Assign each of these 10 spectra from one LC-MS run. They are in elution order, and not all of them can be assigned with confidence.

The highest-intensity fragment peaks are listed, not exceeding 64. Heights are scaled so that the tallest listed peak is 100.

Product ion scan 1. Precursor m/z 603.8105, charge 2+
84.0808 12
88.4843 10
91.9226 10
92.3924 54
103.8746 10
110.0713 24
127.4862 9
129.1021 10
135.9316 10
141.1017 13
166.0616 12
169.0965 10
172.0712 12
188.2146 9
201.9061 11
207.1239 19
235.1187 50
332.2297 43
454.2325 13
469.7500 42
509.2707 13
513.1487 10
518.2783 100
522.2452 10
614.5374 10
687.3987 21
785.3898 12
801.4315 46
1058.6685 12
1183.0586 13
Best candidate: GNPHNFAHK[Carbamidomethyl]K
Chance of being right: 55%
Alternative assignments: GNPHNFAH[Carbamidomethyl]KK (confidence 20%); something unlisted (confidence 25%)
Positional isomers that this scan does not fully resolve.
Matched peaks for the leading candidate: 518.2783 (y8^2); 235.1187 (PH internal); 801.4315 (y6); 332.2297 (y2); 469.7500 (y7^2); 110.0713 (immonium H); 687.3987 (y5); 207.1239 (PH-CO internal); 172.0712 (b2); 84.0808 (immonium K-NH3); 522.2452 (b9-NH3^2); 129.1021 (y1-H2O)

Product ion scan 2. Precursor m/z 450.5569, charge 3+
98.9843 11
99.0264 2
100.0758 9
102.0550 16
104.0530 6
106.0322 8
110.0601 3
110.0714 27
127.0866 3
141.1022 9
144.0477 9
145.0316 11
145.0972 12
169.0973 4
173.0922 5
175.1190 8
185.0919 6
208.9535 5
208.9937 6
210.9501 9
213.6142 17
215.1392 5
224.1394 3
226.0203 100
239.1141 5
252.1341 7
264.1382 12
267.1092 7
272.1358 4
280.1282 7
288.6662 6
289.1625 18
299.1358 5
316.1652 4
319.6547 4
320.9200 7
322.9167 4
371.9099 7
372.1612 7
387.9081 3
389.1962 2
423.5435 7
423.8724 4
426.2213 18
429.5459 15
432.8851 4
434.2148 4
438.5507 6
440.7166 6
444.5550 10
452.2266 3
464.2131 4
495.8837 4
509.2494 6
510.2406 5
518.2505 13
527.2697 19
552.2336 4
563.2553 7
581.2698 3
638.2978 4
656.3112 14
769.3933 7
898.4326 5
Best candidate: [Carbamidomethyl]-EKHELETHNR
Chance of being right: 40%
Alternative assignments: EK[Carbamidomethyl]HELETHNR (confidence 20%); E[Carbamidomethyl]KHELETHNR (confidence 10%); something unlisted (confidence 30%)
Positional isomers that this scan does not fully resolve.
Matched peaks for the leading candidate: 110.0714 (immonium H); 527.2697 (y4); 289.1625 (y2); 426.2213 (y3); 213.6142 (y3^2); 102.0550 (immonium E); 656.3112 (y5); 518.2505 (y8^2); 264.1382 (y4^2); 444.5550 (p-H2O^3); 175.1190 (y1); 769.3933 (y6); 563.2553 (b4-H2O); 440.7166 (y7-H2O^2); 898.4326 (y7); 510.2406 (y4-NH3); 434.2148 (b3-H2O); 272.1358 (y2-NH3); 638.2978 (y5-H2O); 319.6547 (y5-H2O^2); 581.2698 (b4); 452.2266 (b3)

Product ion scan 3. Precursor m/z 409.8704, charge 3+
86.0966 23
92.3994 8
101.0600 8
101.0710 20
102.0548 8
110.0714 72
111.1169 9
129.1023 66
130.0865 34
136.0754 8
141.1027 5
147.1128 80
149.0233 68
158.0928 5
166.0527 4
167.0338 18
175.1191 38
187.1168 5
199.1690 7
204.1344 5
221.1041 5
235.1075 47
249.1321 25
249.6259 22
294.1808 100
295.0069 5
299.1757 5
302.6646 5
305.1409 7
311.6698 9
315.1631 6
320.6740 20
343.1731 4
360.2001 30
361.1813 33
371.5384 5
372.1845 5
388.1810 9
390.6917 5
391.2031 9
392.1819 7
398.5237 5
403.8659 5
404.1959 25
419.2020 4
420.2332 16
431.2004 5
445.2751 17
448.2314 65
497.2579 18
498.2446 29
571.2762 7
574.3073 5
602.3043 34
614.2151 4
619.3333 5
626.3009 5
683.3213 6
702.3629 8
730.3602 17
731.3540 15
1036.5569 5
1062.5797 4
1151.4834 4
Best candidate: RAYGPGQ[Deamidated]HGQR
Chance of being right: 75%
Alternative assignments: RAYGPGQHGQ[Deamidated]R (confidence 20%)
Positional isomers that this scan does not fully resolve.
Source protein: Small ribosomal subunit protein uS4 (rpsD, P56011)
Matched peaks for the leading candidate: 110.0714 (immonium H); 448.2314 (b4); 175.1191 (y1); 602.3043 (b6); 360.2001 (y3); 404.1959 (p-NH3^3); 249.1321 (y4^2); 101.0710 (immonium Q); 497.2579 (y4); 420.2332 (a4); 731.3540 (b7); 136.0754 (immonium Y); 305.1409 (y5-NH3^2); 683.3213 (y6); 574.3073 (a6); 390.6917 (y7^2); 403.8659 (p-H2O^3); 431.2004 (b4-NH3); 158.0928 (y1-NH3); 626.3009 (y5); 343.1731 (y3-NH3); 419.2020 (y8^2)

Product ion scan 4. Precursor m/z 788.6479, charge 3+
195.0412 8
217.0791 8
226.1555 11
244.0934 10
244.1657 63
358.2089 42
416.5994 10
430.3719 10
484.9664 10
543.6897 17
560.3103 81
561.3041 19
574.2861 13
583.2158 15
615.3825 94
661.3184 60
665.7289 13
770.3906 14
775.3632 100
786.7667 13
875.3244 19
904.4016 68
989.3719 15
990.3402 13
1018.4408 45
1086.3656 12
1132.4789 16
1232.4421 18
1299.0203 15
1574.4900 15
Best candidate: TDN[Deamidated]NHYENNENNENSSENPK
Chance of being right: 50%
Alternative assignments: TDNN[Deamidated]HYENNENNENSSENPK (confidence 45%)
Positional isomers that this scan does not fully resolve.
Source protein: Ribonuclease J (rnj, A0A7K1P1Y9)
Matched peaks for the leading candidate: 775.3632 (y7); 904.4016 (y8); 244.1657 (y2); 661.3184 (y6); 1018.4408 (y9); 358.2089 (y3); 875.3244 (b7); 1232.4421 (b10); 543.6897 (b9-NH3^2); 1132.4789 (y10); 583.2158 (b5); 989.3719 (b8); 574.2861 (y5); 786.7667 (b13-NH3^2); 1086.3656 (b9-NH3); 226.1555 (y2-H2O); 244.0934 (EN internal); 217.0791 (b2)

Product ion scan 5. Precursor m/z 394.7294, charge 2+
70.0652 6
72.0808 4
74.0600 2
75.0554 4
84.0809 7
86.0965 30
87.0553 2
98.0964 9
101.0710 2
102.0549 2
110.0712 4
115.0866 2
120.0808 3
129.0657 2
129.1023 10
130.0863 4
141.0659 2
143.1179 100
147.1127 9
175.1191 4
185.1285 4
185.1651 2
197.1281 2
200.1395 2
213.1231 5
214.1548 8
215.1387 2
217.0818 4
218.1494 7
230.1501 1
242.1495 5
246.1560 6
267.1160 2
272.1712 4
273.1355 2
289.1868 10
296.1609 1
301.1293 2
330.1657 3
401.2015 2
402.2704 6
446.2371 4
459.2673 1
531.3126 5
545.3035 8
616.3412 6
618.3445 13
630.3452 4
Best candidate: [Carbamidomethyl]-LSEIAAK
Chance of being right: 90%
Explained intensity: 67%
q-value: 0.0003
Source protein: Citrate synthase (gltA, P56062)
Matched peaks: 143.1179 (a1); 86.0965 (immonium L/I); 618.3445 (y6); 289.1868 (y3); 129.1023 (y1-H2O); 147.1127 (y1); 218.1494 (y2); 84.0809 (immonium K-NH3); 402.2704 (y4); 531.3126 (y5); 185.1285 (IA internal); 130.0863 (y1-NH3); 217.0818 (SE internal); 330.1657 (SEI internal); 401.2015 (SEIA internal); 102.0549 (immonium E); 200.1395 (y2-H2O); 230.1501 (a2)

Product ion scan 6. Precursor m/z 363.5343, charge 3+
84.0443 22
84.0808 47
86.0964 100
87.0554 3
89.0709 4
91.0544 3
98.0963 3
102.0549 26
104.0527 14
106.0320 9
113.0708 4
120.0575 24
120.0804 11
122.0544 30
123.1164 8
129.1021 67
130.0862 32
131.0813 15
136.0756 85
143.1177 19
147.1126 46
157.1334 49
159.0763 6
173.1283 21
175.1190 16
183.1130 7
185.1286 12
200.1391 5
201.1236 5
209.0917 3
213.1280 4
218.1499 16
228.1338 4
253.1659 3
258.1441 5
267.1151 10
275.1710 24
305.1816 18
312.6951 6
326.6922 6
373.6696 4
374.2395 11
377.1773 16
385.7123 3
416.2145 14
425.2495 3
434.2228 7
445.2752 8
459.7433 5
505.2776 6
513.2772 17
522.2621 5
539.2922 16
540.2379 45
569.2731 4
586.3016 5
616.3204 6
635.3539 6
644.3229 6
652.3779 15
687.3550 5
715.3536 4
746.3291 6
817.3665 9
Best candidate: [Carbamidomethyl]-IREGMAVGAK
Chance of being right: 70%
Alternative assignments: IRE[Carbamidomethyl]GMAVGAK (confidence 15%); something unlisted (confidence 15%)
Positional isomers that this scan does not fully resolve.
Source protein: Large ribosomal subunit protein uL5 (rplE, P56033)
Matched peaks for the leading candidate: 86.0964 (immonium L/I); 129.1021 (y1-H2O); 84.0808 (immonium K-NH3); 147.1126 (y1); 130.0862 (y1-NH3); 102.0549 (immonium E); 275.1710 (y3); 84.0443 (immonium E-H2O); 143.1177 (a1); 513.2772 (b4); 218.1499 (y2); 104.0527 (immonium M); 374.2395 (y4); 445.2752 (y5); 616.3204 (a5); 644.3229 (b5); 200.1391 (y2-H2O); 201.1236 (y2-NH3); 459.7433 (y9^2); 258.1441 (y3-NH3); 687.3550 (a6); 228.1338 (AVG internal); 715.3536 (b6)

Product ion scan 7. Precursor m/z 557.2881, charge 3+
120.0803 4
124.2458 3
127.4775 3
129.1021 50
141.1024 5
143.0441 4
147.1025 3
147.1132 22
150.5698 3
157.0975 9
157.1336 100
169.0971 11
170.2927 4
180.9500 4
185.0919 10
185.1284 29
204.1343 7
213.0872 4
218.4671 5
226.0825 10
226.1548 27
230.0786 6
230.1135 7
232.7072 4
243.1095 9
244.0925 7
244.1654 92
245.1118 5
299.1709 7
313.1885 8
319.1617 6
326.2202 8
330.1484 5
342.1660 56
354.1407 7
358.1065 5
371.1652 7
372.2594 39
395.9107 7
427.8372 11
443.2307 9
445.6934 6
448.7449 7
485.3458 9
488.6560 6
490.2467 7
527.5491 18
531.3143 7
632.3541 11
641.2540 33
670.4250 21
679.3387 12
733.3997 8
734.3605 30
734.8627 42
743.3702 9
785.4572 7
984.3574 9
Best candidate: ALQNQSDQN[Deamidated]NAIKPK
Chance of being right: 90%
Explained intensity: 63%
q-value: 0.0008
Matched peaks: 157.1336 (a2); 244.1654 (y2); 129.1021 (y1-H2O); 734.8627 (y13-NH3^2); 372.2594 (y3); 734.3605 (y13-H2O^2); 185.1284 (b2); 226.1548 (y2-H2O); 147.1132 (y1); 670.4250 (y6); 679.3387 (y12^2); 243.1095 (QN internal); 485.3458 (y4); 743.3702 (y13^2); 313.1885 (b3); 448.7449 (y8-NH3^2); 299.1709 (NAI internal); 785.4572 (y7); 244.0925 (DQ internal); 371.1652 (QNQ internal); 230.0786 (N[Deamidated]N internal)

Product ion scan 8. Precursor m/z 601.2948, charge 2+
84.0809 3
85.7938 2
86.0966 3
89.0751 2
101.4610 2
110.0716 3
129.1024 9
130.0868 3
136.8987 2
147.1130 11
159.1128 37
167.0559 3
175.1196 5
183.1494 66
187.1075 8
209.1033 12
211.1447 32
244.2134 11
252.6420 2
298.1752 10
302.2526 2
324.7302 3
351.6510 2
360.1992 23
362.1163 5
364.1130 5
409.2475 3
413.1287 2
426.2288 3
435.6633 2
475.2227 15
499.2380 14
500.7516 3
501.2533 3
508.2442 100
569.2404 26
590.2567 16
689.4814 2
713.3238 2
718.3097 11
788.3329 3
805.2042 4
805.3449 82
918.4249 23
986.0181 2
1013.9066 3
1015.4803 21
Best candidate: SVPLSQN[Deamidated]DGQR
Chance of being right: 99%
Explained intensity: 77%
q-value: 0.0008
Source protein: Urease accessory protein UreF (ureF, A0AAW9KVZ9)
Matched peaks: 508.2442 (y9^2); 805.3449 (y7); 183.1494 (PL-CO internal); 159.1128 (a2); 211.1447 (PL internal); 360.1992 (y3); 918.4249 (y8); 1015.4803 (y9); 590.2567 (y5); 475.2227 (y4); 499.2380 (y9-H2O^2); 718.3097 (y6); 298.1752 (PLS internal); 187.1075 (b2); 175.1196 (y1); 86.0966 (immonium L/I)

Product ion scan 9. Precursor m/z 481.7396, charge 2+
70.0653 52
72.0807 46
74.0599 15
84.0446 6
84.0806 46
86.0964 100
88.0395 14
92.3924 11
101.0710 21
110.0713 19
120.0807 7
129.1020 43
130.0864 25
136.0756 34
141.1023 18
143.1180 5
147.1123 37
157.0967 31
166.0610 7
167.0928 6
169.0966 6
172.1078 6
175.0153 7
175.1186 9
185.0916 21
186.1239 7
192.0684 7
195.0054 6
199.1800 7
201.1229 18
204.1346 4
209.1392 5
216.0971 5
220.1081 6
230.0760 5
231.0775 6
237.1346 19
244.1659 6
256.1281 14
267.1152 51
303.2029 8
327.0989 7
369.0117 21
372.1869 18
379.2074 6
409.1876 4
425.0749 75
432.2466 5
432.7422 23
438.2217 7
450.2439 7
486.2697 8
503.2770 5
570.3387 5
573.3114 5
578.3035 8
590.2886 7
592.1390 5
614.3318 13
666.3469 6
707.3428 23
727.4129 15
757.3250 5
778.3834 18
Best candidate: SPAEQAGFR
Chance of being right: 95%
Explained intensity: 22%
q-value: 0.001
Matched peaks: 70.0653 (immonium P); 157.0967 (a2); 707.3428 (y6); 185.0916 (b2); 101.0710 (immonium Q); 778.3834 (y7); 256.1281 (b3); 175.1186 (y1); 578.3035 (y5); 438.2217 (y8^2); 120.0807 (immonium F); 450.2439 (y4); 379.2074 (y3); 84.0446 (immonium E-H2O)

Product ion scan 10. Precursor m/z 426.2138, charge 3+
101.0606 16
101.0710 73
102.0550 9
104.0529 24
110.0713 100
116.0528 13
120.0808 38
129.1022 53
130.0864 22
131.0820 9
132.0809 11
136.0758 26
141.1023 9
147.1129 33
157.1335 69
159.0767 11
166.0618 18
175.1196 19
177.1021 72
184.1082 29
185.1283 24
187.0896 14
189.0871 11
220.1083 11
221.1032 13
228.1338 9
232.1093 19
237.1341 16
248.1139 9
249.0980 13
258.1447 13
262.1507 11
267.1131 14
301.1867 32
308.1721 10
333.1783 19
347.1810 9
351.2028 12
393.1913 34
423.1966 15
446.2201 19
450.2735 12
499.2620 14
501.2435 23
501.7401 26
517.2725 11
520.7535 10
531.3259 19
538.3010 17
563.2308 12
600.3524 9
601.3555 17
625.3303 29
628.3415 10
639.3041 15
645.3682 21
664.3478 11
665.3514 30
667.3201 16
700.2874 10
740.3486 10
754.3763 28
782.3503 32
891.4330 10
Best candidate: VHLNLHD[Carbamidomethyl]DEK
Chance of being right: 30%
Alternative assignments: VHLNLHDD[Carbamidomethyl]EK (confidence 30%); VHLNLHDDE[Carbamidomethyl]K (confidence 10%); something unlisted (confidence 30%)
Positional isomers that this scan does not fully resolve.
Matched peaks for the leading candidate: 110.0713 (immonium H); 129.1022 (y1-H2O); 393.1913 (y9^3); 147.1129 (y1); 501.2435 (b8^2); 130.0864 (y1-NH3); 237.1341 (b2); 187.0896 (y3-H2O^2); 258.1447 (y2-H2O); 563.2308 (y4); 520.7535 (y8^2); 700.2874 (y5); 102.0550 (immonium E)

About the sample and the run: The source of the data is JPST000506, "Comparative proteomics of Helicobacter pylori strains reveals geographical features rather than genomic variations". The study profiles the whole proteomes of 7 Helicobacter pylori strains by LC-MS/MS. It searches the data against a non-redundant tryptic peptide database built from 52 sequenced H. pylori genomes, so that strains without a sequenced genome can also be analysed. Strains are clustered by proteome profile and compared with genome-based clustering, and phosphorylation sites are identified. Conditions of this sample: organism: Helicobacter pylori. Digestion: trypsin.